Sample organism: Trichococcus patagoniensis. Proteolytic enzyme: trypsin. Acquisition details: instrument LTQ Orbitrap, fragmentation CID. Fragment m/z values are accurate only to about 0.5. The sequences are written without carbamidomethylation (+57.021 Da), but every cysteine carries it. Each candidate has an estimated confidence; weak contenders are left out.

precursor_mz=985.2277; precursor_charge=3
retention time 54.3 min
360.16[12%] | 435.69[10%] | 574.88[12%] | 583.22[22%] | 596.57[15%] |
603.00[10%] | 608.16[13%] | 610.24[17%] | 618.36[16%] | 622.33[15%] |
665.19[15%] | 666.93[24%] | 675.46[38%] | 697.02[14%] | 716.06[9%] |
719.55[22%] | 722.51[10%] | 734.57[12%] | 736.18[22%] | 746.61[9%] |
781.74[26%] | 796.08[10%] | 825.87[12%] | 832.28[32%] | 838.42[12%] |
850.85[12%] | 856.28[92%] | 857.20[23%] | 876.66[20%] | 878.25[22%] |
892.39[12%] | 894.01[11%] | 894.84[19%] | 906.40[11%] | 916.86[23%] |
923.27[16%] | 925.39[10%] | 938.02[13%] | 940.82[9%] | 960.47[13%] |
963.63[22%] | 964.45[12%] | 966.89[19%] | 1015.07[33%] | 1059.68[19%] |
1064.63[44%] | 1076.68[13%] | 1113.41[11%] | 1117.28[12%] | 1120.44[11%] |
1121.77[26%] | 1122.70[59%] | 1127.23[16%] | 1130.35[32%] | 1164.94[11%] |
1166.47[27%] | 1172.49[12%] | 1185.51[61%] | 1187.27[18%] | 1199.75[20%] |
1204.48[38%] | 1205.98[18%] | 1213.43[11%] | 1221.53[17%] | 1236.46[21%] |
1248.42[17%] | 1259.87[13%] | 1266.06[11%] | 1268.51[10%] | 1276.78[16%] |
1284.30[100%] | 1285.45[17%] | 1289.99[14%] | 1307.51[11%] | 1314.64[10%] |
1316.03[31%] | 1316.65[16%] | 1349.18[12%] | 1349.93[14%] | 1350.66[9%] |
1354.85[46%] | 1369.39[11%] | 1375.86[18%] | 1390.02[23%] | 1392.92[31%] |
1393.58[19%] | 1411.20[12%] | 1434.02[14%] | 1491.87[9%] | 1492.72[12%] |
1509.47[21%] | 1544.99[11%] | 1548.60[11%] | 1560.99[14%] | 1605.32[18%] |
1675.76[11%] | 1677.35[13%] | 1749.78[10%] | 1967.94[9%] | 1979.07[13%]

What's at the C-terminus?
Arginine, symbol R.

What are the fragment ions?
618.36,y5
719.55,y6 +T
832.28,y7 +I
1204.48,y11
603.00,y11++
1392.92,y13 +ST
697.02,y13++
1491.87,y14 +V
746.61,y14++
1675.76,y16 +AI
838.42,y16++
1284.30,y25++
1349.93,b14
675.46,b14++
1354.85,b27++
781.74,b16++ or y23+++

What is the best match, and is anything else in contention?
TGDIPKVLNGLGIAIVSTSEGVITDKEAR [0.90]

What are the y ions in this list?
y5, y6, y7, y11, y13, y14, y16 and y25.

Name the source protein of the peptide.
Small ribosomal subunit protein uS8 (rpsH, A0A2T5IPA9), residues 91 to 119.

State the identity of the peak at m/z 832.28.
Ion: y7. m/z: 832.28. Corresponds to the last 7 residues (ITDKEAR), charge 1+.